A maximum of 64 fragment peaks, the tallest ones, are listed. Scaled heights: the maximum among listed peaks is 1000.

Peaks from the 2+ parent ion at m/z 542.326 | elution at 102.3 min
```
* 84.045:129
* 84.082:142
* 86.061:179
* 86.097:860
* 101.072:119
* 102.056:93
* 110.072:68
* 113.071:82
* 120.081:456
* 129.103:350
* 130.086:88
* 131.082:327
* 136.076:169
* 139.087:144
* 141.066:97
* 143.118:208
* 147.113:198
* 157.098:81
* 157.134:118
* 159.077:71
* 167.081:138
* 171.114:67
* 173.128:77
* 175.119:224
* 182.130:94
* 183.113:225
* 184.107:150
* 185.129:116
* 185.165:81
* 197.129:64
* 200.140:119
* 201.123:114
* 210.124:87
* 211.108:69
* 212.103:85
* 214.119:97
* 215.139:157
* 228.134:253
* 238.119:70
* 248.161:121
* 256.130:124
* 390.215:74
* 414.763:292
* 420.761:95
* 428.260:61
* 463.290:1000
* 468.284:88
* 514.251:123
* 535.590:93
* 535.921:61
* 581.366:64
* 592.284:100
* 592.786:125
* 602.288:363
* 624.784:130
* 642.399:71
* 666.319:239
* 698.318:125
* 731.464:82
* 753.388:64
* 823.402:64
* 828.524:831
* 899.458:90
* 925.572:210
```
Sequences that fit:
#1 [Carbamidomethyl]-TPPASVLITK [likely, 80%]
Precursor neutral mass: 1082.637 Da
Peaks accounted for:
84.082 → K-NH3 immonium
86.097 → L/I immonium
129.103 → y1-H2O+
130.086 → y1-NH3+
131.082 → a1+
147.113 → y1+
159.077 → b1+
197.129 → internal IT-H2O
215.139 → internal IT
228.134 → a2+
238.119 → b2-H2O+
248.161 → y2+
256.130 → b2+
414.763 → y8++
463.290 → y9++
468.284 → internal PASVL
581.366 → internal PASVLI
731.464 → y7+
828.524 → y8+
925.572 → y9+

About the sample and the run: The sample: organism: Synechococcus; treatment: cyanophage infection. Protein cleavage by trypsin. The instrument was Q Exactive, and the fragmentation method was HCD.